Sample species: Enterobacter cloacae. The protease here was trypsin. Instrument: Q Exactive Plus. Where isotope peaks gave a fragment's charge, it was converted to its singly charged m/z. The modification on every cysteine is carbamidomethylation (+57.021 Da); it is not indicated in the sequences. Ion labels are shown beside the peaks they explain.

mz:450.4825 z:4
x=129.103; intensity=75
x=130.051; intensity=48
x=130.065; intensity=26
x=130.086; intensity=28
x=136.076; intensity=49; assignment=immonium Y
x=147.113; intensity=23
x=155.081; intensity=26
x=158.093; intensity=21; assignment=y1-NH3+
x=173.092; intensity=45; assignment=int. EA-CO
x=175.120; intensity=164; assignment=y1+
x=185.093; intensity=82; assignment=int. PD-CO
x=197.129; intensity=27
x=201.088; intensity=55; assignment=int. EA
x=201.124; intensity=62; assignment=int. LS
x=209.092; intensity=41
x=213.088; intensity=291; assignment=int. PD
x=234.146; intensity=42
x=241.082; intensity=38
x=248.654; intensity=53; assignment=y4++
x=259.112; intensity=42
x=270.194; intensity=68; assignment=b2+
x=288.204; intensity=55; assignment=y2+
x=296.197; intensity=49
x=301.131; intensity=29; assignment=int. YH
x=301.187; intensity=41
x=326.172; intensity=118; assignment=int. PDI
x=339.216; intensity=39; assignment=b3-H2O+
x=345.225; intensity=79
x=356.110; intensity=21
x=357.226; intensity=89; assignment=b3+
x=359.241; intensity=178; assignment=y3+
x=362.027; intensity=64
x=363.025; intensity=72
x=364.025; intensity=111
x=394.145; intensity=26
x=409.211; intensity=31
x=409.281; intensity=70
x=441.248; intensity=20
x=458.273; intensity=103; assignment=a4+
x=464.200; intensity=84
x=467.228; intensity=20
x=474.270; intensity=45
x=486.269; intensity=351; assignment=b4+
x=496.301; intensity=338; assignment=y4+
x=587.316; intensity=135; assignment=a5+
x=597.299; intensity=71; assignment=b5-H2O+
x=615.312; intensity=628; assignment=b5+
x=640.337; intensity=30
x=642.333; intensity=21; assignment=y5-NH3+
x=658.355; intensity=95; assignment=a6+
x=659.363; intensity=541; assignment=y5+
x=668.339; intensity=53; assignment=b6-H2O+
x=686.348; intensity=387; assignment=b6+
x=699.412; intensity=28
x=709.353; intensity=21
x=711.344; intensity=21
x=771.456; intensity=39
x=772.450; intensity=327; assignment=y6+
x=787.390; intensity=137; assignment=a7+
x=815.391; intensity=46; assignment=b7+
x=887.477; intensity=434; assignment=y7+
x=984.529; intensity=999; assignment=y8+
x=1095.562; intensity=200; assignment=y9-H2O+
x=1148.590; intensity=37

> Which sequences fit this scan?
RLSEEAEPDIYHAIR
ID confidence: secure, 99%

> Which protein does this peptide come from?
Phosphoenolpyruvate carboxykinase (ATP) (pckA, A0A7H8UF46), residues 290 to 304.

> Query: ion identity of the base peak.
m/z 984.529 corresponds to y8+, i.e. the last 8 residues (PDIYHAIR), charge 1+.

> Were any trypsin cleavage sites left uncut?
Missed sites: 1, after R1.

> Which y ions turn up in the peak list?
y1, y2, y3, y4, y5, y6, y7 and y8.